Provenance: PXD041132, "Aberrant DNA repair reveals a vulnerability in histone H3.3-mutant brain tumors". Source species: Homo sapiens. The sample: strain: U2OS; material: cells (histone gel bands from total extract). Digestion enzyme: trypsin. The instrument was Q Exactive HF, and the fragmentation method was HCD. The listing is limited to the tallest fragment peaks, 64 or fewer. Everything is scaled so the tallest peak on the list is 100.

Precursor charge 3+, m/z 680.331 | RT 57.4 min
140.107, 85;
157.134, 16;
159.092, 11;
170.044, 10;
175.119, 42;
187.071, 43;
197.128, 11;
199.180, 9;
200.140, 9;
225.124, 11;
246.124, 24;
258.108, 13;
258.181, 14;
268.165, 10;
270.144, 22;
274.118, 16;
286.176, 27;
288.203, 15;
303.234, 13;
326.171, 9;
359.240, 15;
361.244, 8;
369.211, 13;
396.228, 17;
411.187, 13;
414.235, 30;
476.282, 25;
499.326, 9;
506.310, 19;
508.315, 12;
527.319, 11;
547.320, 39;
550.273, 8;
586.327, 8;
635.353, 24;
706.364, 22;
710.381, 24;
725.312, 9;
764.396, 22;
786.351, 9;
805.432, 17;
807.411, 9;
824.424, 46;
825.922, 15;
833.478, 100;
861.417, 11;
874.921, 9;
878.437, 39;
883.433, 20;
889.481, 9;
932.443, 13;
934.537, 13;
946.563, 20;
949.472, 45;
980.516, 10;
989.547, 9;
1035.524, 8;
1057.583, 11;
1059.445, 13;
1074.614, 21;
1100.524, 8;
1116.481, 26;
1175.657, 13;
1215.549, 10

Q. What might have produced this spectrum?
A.
- SWDWRNVDGVNYASITR, secure

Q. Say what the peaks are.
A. {"175.119": "y1", "476.282": "y4", "547.320": "y5", "710.381": "y6", "824.424": "y7", "980.516": "y9", "825.922": "y14++", "883.433": "y15++", "274.118": "b2", "1116.481": "b9", "1215.549": "b10", "874.921": "y15-NH3++", "246.124": "a2", "159.092": "immonium W"}

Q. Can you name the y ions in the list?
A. y1, y4, y5, y6, y7, y9, y14 and y15.

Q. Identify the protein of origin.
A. Cathepsin Z (CTSZ, Q9UBR2), residues 65 to 81.

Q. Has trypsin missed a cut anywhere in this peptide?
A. 1 missed, following R5.